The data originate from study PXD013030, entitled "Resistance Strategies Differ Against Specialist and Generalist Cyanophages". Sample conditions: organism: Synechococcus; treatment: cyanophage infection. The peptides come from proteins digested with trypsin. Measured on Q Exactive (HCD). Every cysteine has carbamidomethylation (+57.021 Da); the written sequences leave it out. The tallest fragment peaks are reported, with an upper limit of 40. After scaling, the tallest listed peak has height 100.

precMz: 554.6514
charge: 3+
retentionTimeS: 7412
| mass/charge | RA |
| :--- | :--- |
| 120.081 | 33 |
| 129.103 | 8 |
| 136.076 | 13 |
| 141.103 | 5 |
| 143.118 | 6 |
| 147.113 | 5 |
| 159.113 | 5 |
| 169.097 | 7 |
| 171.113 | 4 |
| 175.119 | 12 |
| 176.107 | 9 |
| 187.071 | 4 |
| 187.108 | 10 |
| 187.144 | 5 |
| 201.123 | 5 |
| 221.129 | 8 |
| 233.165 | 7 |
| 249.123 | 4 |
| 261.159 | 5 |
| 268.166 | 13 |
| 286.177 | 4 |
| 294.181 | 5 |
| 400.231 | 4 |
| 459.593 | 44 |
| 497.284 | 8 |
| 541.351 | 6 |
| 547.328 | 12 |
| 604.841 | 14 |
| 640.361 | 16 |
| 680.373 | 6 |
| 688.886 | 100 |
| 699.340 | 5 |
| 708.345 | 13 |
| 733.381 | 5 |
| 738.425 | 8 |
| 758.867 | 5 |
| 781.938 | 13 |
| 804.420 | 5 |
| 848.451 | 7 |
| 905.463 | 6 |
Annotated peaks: 159.113 a2 | 169.097 b2-H2O | 175.119 y1 | 187.071 int AD | 187.108 b2 | 268.166 b3-H2O | 286.177 b3 | 459.593 y12+++ | 547.328 y9++ | 604.841 y10++ | 640.361 y11++ | 680.373 y12-NH3++ | 688.886 y12++ | 738.425 y13++ | 781.938 y14++
First choice: VSVPADQIEPVRVPR
Confidence: 99%
Chemical formula: C73H124N22O22
Precursor mass error: +3.8 ppm
Intensity explained: 59%
Bonds covered: 7 of 14
Order not fixed by the main ion series: Q7-P14